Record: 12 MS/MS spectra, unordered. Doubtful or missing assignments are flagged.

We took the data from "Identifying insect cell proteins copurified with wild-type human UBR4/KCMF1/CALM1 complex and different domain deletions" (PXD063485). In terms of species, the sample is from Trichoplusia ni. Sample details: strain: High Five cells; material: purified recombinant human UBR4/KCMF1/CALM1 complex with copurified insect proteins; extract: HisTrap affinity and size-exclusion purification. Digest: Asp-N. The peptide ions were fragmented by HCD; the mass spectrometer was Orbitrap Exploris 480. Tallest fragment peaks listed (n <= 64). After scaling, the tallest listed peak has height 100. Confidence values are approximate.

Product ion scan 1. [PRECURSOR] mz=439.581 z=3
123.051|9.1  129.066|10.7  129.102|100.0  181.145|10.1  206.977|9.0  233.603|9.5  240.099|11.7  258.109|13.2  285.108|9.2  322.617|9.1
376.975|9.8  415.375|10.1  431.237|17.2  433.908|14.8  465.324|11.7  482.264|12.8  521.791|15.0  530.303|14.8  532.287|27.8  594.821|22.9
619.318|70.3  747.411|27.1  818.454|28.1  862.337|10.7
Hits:
* KEQIAKSTQQR (99%)
Fragment matches:
ion	m/z
y3	431.237
y4	532.287
y5	619.318
y6	747.411
y7	818.454
y9^2	530.303
y10^2	594.821
y9-NH3^2	521.791
b4-NH3	482.264
p-NH3^3	433.908
internal-EQ-H2O	240.099
internal-EQ	258.109

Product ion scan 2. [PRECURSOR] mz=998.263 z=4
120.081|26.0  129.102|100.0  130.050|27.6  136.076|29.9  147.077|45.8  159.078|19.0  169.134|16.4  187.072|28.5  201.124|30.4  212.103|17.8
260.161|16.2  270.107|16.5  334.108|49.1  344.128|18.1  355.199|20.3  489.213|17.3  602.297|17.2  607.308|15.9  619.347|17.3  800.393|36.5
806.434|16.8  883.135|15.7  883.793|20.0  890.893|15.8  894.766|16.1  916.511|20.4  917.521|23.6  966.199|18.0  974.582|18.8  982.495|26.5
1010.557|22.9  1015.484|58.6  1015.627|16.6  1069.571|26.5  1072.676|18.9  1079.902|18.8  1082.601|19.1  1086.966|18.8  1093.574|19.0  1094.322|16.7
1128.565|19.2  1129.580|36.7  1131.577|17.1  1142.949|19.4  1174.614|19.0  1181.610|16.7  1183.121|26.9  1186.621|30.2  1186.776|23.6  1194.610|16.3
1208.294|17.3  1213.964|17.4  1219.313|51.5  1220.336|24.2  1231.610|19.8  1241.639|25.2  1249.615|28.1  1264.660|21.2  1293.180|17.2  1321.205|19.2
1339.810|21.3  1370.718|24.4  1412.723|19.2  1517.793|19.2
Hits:
* DAM[Oxidation]PVTFKEITPNYNLPEKWKEVILNTGGTHSTLQ at M+2 (85%)
* DAM[Oxidation]PVTFKEITPN[Deamidated]YNLPEKWKEVILNTGGTHSTLQ at M+1 (5%)
Fragment matches, assuming the first:
ion	m/z
y1	147.077
y2	260.161
y8	800.393
y10	1015.484
y11	1128.565
y12	1241.639
y19^2	1069.571
y21^2	1183.121
y22^2	1264.660
y31^3	1186.621
b2	187.072
b3	334.108
b11	1249.615
y1-NH3	130.050
y21-NH3^2	1174.614
b3-CH4SO	270.107
b11-H2O	1231.610
a2	159.078
internal-PEK	355.199
internal-PNYN	489.213
internal-PNYNL	602.297
imm(F)	120.081
imm(Y)	136.076

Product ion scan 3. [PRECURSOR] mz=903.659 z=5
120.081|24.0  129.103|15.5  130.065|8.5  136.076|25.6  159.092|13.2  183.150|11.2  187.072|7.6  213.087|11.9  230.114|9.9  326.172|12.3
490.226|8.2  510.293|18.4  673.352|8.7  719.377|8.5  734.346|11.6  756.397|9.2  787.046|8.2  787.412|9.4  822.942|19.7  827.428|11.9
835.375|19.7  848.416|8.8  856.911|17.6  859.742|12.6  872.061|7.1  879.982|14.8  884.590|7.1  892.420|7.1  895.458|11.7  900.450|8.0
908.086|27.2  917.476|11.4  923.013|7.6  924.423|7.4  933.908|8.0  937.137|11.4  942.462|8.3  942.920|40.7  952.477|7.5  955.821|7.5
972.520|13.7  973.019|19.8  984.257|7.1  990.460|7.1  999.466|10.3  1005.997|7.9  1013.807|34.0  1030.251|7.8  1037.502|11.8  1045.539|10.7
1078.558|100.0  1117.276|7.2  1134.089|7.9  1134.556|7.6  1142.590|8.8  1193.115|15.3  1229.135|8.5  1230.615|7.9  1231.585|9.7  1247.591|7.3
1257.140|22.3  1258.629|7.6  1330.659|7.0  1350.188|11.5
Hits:
* DPILAYTAAEGEVNQIQWGATQPDWIAIC[Carbamidomethyl]YNRHTEILRV at M+2 (85%)
Fragment matches:
ion	m/z
y12^2	787.412
y13^2	822.942
y15^2	972.520
y17^2	1078.558
y17^3	719.377
y18^2	1142.590
y19^2	1193.115
y21^2	1257.140
y22^2	1350.188
y22^3	900.450
b2	213.087
b3	326.172
b5	510.293
b6	673.352
b12	1231.585
b13	1330.659
y18-NH3^2	1134.089
b7-H2O	756.397
b8-H2O	827.428
internal-EG	187.072
internal-TQ	230.114
imm(Y)	136.076
imm(W)	159.092
y15^2 iso1	973.019

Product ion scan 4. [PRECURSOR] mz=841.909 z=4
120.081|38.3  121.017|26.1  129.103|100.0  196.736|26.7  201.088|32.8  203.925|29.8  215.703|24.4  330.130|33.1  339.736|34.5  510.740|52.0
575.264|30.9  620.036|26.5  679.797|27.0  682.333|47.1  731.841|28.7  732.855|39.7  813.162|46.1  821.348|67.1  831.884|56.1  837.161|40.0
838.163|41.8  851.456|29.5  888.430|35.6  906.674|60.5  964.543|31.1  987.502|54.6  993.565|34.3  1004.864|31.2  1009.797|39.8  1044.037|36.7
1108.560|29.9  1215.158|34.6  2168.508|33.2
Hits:
* DYRDAEAKAEEIAAEIENAASSKARIELEN[Deamidated]G (75%)
* DYRDAEAKAEEIAAEIEN[Deamidated]AASSKARIELENG (10%)
Fragment matches, assuming the first:
ion	m/z
y19^2	987.502
y20^2	1044.037
y21^2	1108.560
b7	821.348
b9^2	510.740
b10^2	575.264
b13^2	731.841
b15^2	831.884
b16^2	888.430
internal-AEE	330.130

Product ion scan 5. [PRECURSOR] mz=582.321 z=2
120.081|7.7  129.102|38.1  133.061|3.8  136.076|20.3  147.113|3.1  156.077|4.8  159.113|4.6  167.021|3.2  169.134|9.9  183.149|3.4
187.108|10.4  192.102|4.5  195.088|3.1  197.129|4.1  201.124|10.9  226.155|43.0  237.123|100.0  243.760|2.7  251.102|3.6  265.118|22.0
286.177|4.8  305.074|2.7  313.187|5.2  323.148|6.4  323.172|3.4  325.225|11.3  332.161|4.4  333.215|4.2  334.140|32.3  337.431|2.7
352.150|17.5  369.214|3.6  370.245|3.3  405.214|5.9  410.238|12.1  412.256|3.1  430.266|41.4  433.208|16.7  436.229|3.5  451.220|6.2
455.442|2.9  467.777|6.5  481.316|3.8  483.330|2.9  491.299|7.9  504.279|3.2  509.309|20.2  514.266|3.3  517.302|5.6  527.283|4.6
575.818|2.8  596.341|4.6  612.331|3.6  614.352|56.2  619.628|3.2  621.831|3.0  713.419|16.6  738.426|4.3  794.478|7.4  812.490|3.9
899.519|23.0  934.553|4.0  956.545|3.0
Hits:
* TYSVVPSPKVS (99%)
Fragment matches:
ion	m/z
y3	333.215
y4	430.266
y5	517.302
y6	614.352
y7	713.419
y8	812.490
y9	899.519
b2	265.118
b3	352.150
b4	451.220
y2-H2O	187.108
y4-H2O	412.256
y6-H2O	596.341
y8-H2O	794.478
b3-H2O	334.140
b4-H2O	433.208
a2	237.123
internal-VP-CO	169.134
internal-VP	197.129
internal-PK	226.155
internal-YS	251.102
internal-SVV	286.177
internal-SPK	313.187
internal-PKV	325.225
internal-PSPK	410.238
internal-PSPKV	509.309
imm(Y)	136.076

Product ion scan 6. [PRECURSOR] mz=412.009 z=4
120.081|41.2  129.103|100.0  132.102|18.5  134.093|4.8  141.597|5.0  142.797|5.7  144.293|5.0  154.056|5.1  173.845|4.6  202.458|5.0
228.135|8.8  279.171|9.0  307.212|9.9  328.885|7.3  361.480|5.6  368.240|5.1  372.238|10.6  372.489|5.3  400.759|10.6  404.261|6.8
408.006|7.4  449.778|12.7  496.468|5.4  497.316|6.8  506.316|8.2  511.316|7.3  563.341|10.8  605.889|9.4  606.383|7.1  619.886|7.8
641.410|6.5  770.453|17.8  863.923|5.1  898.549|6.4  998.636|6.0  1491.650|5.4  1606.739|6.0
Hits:
* TKRAALEKINLKFI (98%)
Fragment matches:
ion	m/z
y1	132.102
y2	279.171
b6	641.410
b7	770.453
b8	898.549
b8^2	449.778
b9^2	506.316
b10^2	563.341
b11^2	619.886
b3-H2O	368.240
b9-H2O^2	497.316
imm(F)	120.081

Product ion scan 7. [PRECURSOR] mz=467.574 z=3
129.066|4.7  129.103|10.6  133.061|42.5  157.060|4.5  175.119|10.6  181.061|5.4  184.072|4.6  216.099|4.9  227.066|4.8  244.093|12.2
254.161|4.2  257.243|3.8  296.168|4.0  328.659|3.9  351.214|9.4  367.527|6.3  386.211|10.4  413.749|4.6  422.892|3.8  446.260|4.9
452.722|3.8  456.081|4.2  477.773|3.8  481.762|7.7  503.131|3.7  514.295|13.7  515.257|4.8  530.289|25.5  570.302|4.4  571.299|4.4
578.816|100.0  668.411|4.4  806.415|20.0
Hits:
* DQPPRPPPPRNE at M+1 (90%)
Fragment matches:
ion	m/z
y4	515.257
y7	806.415
y8^2	481.762
y9^2	530.289
y10^2	578.816
y10^3	386.211
b2	244.093
y10-NH3^2	570.302
b2-NH3	227.066
a2	216.099
internal-PR	254.161
internal-PPR	351.214

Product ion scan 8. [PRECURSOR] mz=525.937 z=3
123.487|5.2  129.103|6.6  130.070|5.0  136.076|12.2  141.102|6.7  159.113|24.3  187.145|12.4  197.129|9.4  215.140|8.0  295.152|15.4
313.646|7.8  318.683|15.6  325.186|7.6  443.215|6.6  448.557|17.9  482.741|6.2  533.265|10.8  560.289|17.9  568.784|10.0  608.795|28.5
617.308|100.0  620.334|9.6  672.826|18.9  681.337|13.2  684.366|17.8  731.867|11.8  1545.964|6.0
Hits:
* LTQPATQGGYGGRRN (90%)
Fragment matches:
ion	m/z
y9^2	482.741
y10^2	533.265
y11^2	568.784
y12^2	617.308
y13^2	681.337
y14^2	731.867
b2	215.140
y12-NH3^2	608.795
y13-NH3^2	672.826
b2-H2O	197.129
b3-H2O	325.186
a2	187.145
imm(Y)	136.076

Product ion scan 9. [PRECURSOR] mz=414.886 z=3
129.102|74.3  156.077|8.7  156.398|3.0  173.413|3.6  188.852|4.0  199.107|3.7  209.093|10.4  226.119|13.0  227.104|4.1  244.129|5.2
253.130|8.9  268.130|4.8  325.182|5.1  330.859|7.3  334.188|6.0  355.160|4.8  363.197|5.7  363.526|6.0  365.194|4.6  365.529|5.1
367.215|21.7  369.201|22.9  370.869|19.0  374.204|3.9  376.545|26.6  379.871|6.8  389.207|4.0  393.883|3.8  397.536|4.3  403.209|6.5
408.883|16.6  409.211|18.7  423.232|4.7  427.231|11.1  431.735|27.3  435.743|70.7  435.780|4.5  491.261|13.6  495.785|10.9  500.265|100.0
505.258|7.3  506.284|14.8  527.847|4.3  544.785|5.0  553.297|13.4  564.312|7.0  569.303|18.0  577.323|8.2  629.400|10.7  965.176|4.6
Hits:
* DKEHRAPRPH (99%)
Fragment matches:
ion	m/z
y1	156.077
y2	253.130
y4	506.284
y5	577.323
y6^2	367.215
y7^2	435.743
y8^2	500.265
y9^2	564.312
y9^3	376.545
b2	244.129
y7-NH3^2	427.231
y8-H2O^2	491.261
b2-H2O	226.119
b2-NH3	227.104
b3-H2O	355.160
p-H2O^3	408.883
p-NH3^3	409.211

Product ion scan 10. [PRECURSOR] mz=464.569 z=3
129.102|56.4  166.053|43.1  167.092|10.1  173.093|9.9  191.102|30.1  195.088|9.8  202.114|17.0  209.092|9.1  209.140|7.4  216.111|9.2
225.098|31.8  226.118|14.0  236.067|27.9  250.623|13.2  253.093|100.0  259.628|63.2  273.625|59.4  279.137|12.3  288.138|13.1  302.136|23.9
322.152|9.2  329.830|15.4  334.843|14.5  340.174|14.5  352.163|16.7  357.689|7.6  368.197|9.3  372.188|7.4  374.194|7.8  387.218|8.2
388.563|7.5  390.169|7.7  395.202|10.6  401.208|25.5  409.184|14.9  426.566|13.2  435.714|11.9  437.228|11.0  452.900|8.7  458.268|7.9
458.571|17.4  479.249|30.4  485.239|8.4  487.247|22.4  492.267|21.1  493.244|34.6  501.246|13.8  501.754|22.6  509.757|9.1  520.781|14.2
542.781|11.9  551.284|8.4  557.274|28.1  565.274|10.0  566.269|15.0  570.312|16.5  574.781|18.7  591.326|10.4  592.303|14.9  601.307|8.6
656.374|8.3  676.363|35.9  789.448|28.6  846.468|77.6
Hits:
* DHVGHGLDRITTA (90%)
Fragment matches:
ion	m/z
y2	191.102
y6	676.363
y7	789.448
y8	846.468
y9^2	492.267
y10^2	520.781
y11^2	570.312
b2	253.093
b3	352.163
b4	409.184
b5^2	273.625
b6^2	302.136
b11^2	601.307
y2-H2O	173.093
b9-H2O^2	485.239
b11-H2O^2	592.303
a2	225.098
p-H2O^3	458.571
internal-GH-CO	167.092
internal-GH	195.088

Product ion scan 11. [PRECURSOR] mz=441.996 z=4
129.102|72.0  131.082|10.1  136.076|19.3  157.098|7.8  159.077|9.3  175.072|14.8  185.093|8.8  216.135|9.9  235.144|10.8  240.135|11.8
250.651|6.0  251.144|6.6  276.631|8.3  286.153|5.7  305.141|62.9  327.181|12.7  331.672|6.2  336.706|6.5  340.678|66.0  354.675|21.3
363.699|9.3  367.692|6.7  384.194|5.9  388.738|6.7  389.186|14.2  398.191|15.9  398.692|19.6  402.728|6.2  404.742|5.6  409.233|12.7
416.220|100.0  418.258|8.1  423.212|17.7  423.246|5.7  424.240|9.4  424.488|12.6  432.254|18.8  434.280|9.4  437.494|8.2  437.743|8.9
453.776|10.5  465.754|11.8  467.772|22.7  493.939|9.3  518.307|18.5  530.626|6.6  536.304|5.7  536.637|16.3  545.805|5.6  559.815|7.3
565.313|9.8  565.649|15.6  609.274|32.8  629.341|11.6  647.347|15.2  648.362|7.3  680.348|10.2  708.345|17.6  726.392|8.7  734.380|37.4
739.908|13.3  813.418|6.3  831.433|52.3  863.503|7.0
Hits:
* ASKKEKYVPSEQRKS (99%)
Fragment matches:
ion	m/z
y4	518.307
y5	647.347
y6	734.380
y6^2	367.692
y7	831.433
y7^2	416.220
y8^2	465.754
y12^2	739.908
y13^3	536.304
y14^3	565.313
y14^4	424.240
b2	159.077
b6^2	336.706
b8^2	467.772
b10^2	559.815
y2-H2O	216.135
y4-H2O^2	250.651
y4-NH3^2	251.144
y5-H2O	629.341
y7-H2O	813.418
b7-H2O^2	409.233
a2	131.082
p-H2O^4	437.494
p-NH3^4	437.743
internal-PS-CO	157.098
internal-PS	185.093
internal-PSEQRK	726.392
imm(Y)	136.076
y14^4 iso1	424.488
y14^3 iso1	565.649

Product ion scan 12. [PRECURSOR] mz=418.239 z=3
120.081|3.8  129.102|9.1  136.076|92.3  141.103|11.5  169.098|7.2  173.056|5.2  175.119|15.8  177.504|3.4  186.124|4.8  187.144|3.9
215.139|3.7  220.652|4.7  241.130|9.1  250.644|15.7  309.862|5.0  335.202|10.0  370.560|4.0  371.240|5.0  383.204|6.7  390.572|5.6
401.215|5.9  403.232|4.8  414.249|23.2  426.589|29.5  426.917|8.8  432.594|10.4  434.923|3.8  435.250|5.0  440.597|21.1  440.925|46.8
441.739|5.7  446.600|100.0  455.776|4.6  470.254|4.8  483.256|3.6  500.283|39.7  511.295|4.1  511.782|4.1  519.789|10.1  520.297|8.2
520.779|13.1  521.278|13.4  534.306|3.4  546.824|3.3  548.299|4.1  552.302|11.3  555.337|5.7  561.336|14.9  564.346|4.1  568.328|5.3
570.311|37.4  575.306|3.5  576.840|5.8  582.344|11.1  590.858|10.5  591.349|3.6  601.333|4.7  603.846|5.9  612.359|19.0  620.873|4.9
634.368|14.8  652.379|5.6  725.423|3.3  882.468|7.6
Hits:
* LTRPPSTPERV (99%)
Fragment matches:
ion	m/z
y3	403.232
y4	500.283
y4^2	250.644
y5	601.333
y8	882.468
y8^2	441.739
y9^2	519.789
y10^2	570.311
b2	215.139
b3	371.240
b3^2	186.124
b6	652.379
y4-NH3	483.256
b6-H2O	634.368
a2	187.144
internal-PER	383.204